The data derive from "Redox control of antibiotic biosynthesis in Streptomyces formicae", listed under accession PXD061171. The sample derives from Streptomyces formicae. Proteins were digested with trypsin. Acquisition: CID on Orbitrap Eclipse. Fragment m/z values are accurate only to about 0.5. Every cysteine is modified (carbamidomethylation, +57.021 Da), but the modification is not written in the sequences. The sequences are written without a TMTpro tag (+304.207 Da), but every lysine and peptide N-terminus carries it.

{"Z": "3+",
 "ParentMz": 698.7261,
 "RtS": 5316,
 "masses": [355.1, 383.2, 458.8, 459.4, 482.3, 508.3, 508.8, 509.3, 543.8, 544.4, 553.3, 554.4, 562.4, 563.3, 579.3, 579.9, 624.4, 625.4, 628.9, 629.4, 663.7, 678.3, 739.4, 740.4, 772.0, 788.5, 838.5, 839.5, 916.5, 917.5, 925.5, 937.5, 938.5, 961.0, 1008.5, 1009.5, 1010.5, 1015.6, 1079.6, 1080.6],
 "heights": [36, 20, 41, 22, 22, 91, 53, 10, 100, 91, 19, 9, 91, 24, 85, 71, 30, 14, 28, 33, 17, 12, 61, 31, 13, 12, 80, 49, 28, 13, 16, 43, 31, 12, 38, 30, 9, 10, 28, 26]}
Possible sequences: {"SVAPEQVAAVVDAAVHAR": "high, 99%"}
Modifications: only the fixed ones; Theoretical neutral mass: 2093.1554 Da; Precursor mass error: +0.5 ppm; Intensity explained: 58%; Backbone bonds with an ion: 14 of 17; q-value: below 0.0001; Source protein: 3,7-dideoxy-D-threo-hepto-2, 6-diulosonate synthase (KY5_6733, A0A291QJ63); Location: 10-27; Order taken from the database: S1-A3, P4-E5
Labelled peaks:
b(3): 562.4
b(9)^2: 579.3
y(8): 838.5
y(7): 739.4
y(8) 13C: 839.5
y(9): 937.5
y(10): 1008.5
b(10)^2: 629.4
y(9) 13C: 938.5
y(7) 13C: 740.4
y(6): 624.4
y(10) 13C: 1009.5
b(6): 916.5
y(11): 1079.6
b(3) 13C: 563.3
y(4): 482.3
y(3): 383.2
y(5): 553.3
b(16)^2: 925.5
y(6) 13C: 625.4
b(6) 13C: 917.5
b(17)^2: 961.0
b(5): 788.5
b(11)^2: 678.3
b(7): 1015.6
y(5) 13C: 554.4